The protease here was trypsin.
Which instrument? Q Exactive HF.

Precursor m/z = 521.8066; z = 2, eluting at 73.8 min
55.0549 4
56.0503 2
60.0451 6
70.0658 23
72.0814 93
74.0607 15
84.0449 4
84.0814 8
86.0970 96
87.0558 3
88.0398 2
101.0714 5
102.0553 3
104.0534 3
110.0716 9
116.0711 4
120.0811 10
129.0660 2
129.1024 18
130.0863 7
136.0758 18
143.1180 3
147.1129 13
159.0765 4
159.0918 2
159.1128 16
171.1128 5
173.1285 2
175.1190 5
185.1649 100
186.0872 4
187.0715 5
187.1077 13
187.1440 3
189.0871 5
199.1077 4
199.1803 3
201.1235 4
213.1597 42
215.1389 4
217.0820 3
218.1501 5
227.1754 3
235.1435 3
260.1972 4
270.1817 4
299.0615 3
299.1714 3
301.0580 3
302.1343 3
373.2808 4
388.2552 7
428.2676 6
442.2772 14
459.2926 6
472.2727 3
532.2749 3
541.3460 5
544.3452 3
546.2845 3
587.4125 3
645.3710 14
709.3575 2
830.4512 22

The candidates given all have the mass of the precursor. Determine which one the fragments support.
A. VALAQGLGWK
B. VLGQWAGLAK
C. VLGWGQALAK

Choose B, VLGQWAGLAK.

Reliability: confident, 99%
Explained peaks: 185.1649 [a2] | 86.0970 [imm L/I] | 72.0814 [imm V] | 213.1597 [b2] | 830.4512 [y8] | 129.1024 [y1-H2O] | 645.3710 [y6] | 147.1129 [y1] | 84.0814 [imm K-NH3] | 388.2552 [y4] | 130.0863 [y1-NH3] | 459.2926 [y5] | 101.0714 [imm Q] | 171.1128 [LG internal] | 218.1501 [y2] | 201.1235 [y2-NH3] | 186.0872 [GQ internal] | 84.0449 [imm Q-NH3] | 270.1817 [b3] | 472.2727 [y9^2] | 299.1714 [LGQ internal] | 143.1180 [LG-CO internal] | 129.0660 [AG internal] | 159.0918 [imm W]